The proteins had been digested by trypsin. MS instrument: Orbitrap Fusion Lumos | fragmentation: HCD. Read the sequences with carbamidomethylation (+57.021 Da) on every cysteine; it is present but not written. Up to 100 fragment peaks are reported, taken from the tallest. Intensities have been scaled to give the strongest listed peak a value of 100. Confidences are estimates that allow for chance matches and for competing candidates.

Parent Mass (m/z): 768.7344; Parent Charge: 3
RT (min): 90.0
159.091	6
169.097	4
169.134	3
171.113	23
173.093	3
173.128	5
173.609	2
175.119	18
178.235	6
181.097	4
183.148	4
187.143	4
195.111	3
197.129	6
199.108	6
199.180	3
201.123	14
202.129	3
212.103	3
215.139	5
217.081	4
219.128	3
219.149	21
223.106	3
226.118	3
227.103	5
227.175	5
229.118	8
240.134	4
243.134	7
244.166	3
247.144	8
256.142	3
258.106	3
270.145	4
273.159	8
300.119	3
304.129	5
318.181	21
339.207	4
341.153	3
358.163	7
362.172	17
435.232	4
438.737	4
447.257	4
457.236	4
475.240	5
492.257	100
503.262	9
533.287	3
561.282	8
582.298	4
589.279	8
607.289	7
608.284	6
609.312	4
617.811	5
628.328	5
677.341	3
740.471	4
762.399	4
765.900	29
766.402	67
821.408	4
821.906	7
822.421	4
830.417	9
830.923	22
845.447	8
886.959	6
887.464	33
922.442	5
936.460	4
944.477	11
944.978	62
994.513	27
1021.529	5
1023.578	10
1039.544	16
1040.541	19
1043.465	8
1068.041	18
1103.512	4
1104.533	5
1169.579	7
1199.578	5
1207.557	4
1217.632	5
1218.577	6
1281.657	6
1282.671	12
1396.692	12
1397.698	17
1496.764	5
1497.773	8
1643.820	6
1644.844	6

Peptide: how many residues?
It contains 20 residues.

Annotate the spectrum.
171.11: b2, 175.12: y1, 318.18: b3, 358.16: DLE internal, 362.17: FVD internal, 435.23: y3, 438.74: y7++, 492.26: y4, 503.26: y8++, 607.29: y5, 765.90: y13++, 821.41: y14-H2O++, 821.91: y14-NH3++, 830.42: y14++, 886.96: y15++, 944.48: y16++, 1103.51: y9-NH3, 1281.66: b12-H2O

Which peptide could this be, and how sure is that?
{"AVFVDLEPTVIDEIRN[Deamidated]GPYR": 0.98}

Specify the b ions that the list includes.
b2 and b3.

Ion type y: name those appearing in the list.
y1, y3, y4, y5, y7, y8, y13, y14, y15 and y16.